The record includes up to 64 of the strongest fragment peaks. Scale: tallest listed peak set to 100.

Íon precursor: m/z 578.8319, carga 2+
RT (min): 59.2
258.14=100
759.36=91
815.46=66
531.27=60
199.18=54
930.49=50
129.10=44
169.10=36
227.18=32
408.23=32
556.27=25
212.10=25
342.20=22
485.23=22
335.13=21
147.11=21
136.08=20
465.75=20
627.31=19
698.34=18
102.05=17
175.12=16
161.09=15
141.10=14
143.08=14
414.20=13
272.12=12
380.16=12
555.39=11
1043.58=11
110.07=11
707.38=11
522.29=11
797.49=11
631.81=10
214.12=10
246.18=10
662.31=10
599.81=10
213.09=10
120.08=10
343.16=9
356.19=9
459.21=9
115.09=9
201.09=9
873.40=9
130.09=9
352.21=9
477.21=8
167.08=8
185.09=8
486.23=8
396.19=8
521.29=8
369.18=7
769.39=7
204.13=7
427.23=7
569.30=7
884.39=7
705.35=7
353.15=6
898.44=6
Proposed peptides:
1. ILDPEKVNTK [0.60]
2. something unlisted [0.40]
Precursor neutral mass: 1155.649 Da
Interpreted peaks:
* 102.05 = immonium E
* 129.10 = y1-H2O
* 130.09 = y1-NH3
* 147.11 = y1
* 199.18 = a2
* 227.18 = b2
* 342.20 = b3
* 408.23 = y7++
* 465.75 = y8++
* 522.29 = y9++
* 815.46 = y7
* 930.49 = y8
* 1043.58 = y9

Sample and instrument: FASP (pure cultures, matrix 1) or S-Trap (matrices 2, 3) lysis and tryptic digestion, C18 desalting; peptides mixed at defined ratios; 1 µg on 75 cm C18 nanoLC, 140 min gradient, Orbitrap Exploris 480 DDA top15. Cleavage enzyme: trypsin. Fragment spectra were generated by HCD and measured on Orbitrap Exploris 480.